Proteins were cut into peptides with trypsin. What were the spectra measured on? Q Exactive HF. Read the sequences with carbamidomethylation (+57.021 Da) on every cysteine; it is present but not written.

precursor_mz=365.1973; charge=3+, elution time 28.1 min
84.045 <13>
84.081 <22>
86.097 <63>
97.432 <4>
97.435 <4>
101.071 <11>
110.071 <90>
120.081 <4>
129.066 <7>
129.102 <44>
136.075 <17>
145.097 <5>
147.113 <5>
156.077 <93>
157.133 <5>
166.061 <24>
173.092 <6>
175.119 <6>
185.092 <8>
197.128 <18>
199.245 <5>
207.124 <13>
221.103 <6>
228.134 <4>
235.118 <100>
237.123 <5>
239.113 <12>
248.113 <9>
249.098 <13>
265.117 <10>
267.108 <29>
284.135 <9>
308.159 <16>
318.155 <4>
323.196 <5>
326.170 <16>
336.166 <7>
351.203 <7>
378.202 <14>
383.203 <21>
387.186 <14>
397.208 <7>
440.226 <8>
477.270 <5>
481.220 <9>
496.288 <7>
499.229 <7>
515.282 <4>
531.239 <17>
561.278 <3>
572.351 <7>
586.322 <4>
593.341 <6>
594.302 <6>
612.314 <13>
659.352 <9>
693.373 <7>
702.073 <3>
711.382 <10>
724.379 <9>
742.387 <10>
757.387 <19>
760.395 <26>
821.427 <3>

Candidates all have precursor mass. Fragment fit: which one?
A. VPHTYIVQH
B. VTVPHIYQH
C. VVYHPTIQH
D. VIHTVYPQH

Option A. Matches among the b and y ions: 8 for A, 2 for B, 2 for C and 2 for D.

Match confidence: almost certain
Peak annotations:
- PH internal, 235.118
- y1, 156.077
- imm. H, 110.071
- imm. L/I, 86.097
- y2-17, 267.108
- y6, 760.395
- y3, 383.203
- b2, 197.128
- imm. Y, 136.075
- TYI internal, 378.202
- PHTYI internal, 612.314
- PH-28 internal, 207.124
- imm. Q-17, 84.045
- HT internal, 239.113
- imm. Q, 101.071
- y6-18, 742.387
- b6, 711.382
- TY internal, 265.117
- y5, 659.352
- y2, 284.135
- y7-18^2+, 440.226
- PHTY internal, 499.229
- y4, 496.288
- PHT internal, 336.166
- b6-18, 693.373
- HT-18 internal, 221.103
- TYIV internal, 477.270
- TY-28 internal, 237.123
- PHT-18 internal, 318.155
- VQ internal, 228.134